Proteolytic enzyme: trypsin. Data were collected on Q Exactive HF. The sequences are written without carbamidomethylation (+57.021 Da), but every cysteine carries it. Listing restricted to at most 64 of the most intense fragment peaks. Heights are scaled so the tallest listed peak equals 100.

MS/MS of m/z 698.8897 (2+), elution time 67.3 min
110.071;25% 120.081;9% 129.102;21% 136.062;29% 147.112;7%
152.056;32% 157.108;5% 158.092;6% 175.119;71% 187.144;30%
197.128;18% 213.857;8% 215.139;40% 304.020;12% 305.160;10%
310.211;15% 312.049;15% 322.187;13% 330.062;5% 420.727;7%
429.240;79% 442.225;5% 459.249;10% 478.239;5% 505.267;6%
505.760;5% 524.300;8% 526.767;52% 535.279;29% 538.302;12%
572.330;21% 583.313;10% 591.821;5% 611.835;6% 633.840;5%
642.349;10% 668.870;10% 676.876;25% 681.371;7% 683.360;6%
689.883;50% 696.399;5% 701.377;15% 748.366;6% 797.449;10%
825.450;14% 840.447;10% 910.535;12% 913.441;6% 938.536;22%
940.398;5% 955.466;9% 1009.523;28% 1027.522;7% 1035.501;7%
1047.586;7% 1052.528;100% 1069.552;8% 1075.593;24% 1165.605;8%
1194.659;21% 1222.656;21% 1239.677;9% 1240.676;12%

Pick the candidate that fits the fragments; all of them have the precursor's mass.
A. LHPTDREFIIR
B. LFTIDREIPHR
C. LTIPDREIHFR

(C)
Matches (b and y ions) = 4 for A, 4 for B and 18 for C.

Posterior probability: 99%
Assignments:
- imm H, 110.071
- imm F, 120.081
- y1-H2O, 157.108
- y1-NH3, 158.092
- y1, 175.119
- a2, 187.144
- b2-H2O, 197.128
- b2, 215.139
- y2-NH3, 305.160
- b3-H2O, 310.211
- y2, 322.187
- y6-NH3++, 420.727
- y6++, 429.240
- y3-NH3, 442.225
- y3, 459.249
- y7-NH3++, 478.239
- y8-NH3++, 526.767
- y8++, 535.279
- b9++, 538.302
- y4, 572.330
- y9-NH3++, 583.313
- y9++, 591.821
- b10++, 611.835
- y10-NH3++, 633.840
- y10++, 642.349
- y5-H2O, 683.360
- precursor-H2O++, 689.883
- b6, 696.399
- y5, 701.377
- a7, 797.449
- b7, 825.450
- y6-NH3, 840.447
- a8, 910.535
- b8, 938.536
- y7-NH3, 955.466
- y8-NH3, 1052.528
- y8, 1069.552
- b9, 1075.593
- y9-NH3, 1165.605
- a10, 1194.659
- b10, 1222.656